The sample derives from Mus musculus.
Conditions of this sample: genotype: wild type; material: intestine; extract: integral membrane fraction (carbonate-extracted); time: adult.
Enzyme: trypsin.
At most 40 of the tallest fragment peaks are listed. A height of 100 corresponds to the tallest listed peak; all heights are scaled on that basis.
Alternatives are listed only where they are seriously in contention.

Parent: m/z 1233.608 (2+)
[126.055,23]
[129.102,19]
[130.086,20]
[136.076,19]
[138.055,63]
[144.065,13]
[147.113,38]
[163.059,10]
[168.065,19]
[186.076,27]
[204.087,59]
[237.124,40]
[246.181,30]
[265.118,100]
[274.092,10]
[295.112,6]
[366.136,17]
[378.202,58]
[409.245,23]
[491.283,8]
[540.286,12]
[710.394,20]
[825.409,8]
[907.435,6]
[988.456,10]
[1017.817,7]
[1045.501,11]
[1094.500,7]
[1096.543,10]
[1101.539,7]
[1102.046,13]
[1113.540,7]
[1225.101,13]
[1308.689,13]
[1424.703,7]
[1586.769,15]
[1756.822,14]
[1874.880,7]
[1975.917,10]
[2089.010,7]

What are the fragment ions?
147.113 y_1
246.181 y_2
409.245 y_3
540.286 y_4
710.394 y_6
825.409 y_7
1096.543 y_9
1308.689 y_11
1586.769 y_13
1874.880 y_15
1975.917 y_16
988.456 y_16^2+
2089.010 y_17
1101.539 y_18^2+
265.118 b_2
378.202 b_3
491.283 b_4
1756.822 b_14
907.435 b_15^2+
129.102 y_1-H2O
130.086 y_1-NH3
237.124 a_2
1225.101 parent-NH3^2+
295.112 internal MY
136.076 immonium Y
1102.046 y_18^2+ 13C

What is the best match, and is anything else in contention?
TYIITC[Carbamidomethyl]QYDVLRDDGLMYVK (0.99)

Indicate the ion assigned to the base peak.
That's b_2 at m/z 265.118, in other words the first 2 residues (TY), charge 1+.

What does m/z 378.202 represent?
At m/z 378.202 the ion is b_3, which denotes the first 3 residues (TYI), charge 1+.

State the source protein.
Arylacetamide deacetylase (Aadac, Q99PG0), residues 334 to 353.